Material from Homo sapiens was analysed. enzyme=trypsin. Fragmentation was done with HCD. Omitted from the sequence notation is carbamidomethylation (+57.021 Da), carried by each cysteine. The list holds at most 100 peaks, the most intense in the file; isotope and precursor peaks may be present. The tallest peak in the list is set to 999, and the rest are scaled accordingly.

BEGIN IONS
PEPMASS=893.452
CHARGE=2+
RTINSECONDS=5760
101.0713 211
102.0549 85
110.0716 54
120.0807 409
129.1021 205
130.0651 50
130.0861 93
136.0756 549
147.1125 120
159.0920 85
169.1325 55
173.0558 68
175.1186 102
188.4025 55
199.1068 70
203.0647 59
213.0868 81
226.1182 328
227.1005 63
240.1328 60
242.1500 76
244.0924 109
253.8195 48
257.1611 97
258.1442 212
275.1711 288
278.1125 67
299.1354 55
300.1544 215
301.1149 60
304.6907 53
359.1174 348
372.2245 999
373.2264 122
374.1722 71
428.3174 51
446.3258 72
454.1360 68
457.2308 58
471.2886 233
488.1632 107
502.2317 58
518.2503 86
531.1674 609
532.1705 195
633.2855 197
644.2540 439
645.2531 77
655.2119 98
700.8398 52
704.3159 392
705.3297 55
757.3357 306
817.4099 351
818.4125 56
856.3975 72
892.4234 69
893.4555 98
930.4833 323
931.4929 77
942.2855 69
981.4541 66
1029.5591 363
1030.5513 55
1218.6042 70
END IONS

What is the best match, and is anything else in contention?
(+43.01)-EQDDLLVLLADQDQK [high, 99%]

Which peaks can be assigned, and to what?
y1 +K 147.1125; y2 +Q 275.1711; y4 +QD 518.2503; y5 +D 633.2855; y6 +A 704.3159; y7 +L 817.4099; y8 +L 930.4833; y9 +V 1029.5591; b1 +(+43.01)-E 173.0558; b2 +Q 301.1149; b4 +DD 531.1674; b5 +L 644.2540; b6 +L 757.3357; b7 +V 856.3975; y1-H2O 129.1021; y1-NH3 130.0861; y2-H2O 257.1611; y2-NH3 258.1442; y8-NH3++ 457.2308; internal QD 244.0924; internal LAD 300.1544; internal QDD 359.1174; immonium Q 101.0713; immonium E 102.0549; b4 isotope 532.1705; b5 isotope 645.2531; y7 isotope 818.4125; y8 isotope 931.4929

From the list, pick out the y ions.
y1, y2, y4, y5, y6, y7, y8 and y9.